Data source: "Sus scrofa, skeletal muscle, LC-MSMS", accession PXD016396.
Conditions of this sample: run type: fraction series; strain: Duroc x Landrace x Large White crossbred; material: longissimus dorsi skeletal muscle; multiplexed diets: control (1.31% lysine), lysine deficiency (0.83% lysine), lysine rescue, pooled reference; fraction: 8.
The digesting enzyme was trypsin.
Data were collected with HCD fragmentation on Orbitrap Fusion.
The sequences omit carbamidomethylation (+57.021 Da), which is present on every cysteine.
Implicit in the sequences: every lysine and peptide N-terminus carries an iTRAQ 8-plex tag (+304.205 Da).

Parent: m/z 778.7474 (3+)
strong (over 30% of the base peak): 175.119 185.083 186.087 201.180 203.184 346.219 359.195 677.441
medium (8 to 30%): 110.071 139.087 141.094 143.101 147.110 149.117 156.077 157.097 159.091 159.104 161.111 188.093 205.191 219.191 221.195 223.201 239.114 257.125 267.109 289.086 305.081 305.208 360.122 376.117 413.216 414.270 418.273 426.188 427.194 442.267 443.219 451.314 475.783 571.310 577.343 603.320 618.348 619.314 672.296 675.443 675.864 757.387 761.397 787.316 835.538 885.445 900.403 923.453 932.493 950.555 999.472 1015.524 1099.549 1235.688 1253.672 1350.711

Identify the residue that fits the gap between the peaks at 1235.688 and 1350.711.
The observed gap, 115.023, agrees with the residue mass of asparagine (N) with deamidation, 115.027.

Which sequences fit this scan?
{"HEWQVN[Deamidated]GLDDIKDR": "99%"}

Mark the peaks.
110.07 -> immonium H, 159.09 -> immonium W, 175.12 -> y1+, 414.27 -> a1+, 418.27 -> y4++, 442.27 -> b1+, 475.78 -> y5++, 571.31 -> b2+, 618.35 -> y8++, 675.86 -> y9++, 757.39 -> b3+, 835.54 -> y4+, 885.45 -> b4+, 950.56 -> y5+, 1099.55 -> b6+, 1235.69 -> y8+, 1350.71 -> y9+

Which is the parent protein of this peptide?
Cofilin-2 (CFL2, Q5G6V9), residues 133 to 146.

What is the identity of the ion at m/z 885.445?
Peak m/z 885.445 -> b4+: the first 4 residues (HEWQ), charge 1+.